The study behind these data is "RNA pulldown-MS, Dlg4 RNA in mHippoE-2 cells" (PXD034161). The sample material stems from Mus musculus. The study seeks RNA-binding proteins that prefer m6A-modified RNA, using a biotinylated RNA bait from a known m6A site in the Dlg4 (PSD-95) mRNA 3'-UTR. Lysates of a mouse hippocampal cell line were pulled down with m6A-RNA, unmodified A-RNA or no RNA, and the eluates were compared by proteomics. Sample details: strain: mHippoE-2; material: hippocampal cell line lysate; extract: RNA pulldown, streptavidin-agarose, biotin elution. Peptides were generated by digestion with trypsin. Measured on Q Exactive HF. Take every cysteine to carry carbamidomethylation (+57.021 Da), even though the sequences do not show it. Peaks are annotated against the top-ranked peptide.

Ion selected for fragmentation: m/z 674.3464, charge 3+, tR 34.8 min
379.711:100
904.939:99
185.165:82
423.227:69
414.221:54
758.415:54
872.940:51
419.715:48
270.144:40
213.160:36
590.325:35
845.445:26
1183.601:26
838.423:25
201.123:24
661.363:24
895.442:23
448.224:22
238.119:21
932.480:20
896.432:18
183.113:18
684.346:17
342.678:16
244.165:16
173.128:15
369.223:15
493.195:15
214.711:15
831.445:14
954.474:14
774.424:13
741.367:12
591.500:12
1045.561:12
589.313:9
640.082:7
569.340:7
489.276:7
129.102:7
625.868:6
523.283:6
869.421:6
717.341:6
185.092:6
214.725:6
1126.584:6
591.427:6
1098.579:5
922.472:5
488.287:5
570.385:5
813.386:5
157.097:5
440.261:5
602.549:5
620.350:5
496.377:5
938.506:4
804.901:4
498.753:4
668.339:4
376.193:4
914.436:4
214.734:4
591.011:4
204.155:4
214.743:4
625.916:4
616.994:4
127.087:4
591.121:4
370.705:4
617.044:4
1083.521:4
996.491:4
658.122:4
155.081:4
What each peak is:
| m/z | ion |
|---|---|
| 127.087 | PG-CO internal |
| 155.081 | PG internal |
| 185.165 | a2 |
| 213.160 | b2 |
| 342.678 | y6++ |
| 369.223 | y3 |
| 419.715 | y8++ |
| 440.261 | y4 |
| 448.224 | y9++ |
| 498.753 | y10++ |
| 569.340 | b5 |
| 620.350 | y6-CH4SO |
| 668.339 | precursor-H2O+++ |
| 684.346 | y6 |
| 741.367 | y7 |
| 774.424 | y8-CH4SO |
| 804.901 | y16++ |
| 831.445 | y9-CH4SO |
| 838.423 | y8 |
| 869.421 | y17++ |
| 872.940 | y18-CH4SO++ |
| 895.442 | y9 |
| 896.432 | y18-NH3++ |
| 904.939 | y18++ |
| 922.472 | y19-CH4SO++ |
| 938.506 | b9 |
| 954.474 | y19++ |
| 996.491 | y10 |
| 1083.521 | y11 |
| 1126.584 | b11 |
| 1183.601 | b12 |
Proposed peptide: IVAERPGTNSTGPGPM(+15.99)APPR (confident, 99%)
Bonds covered: 13 of 19
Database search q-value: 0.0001
Measured neutral mass: 2020.017 Da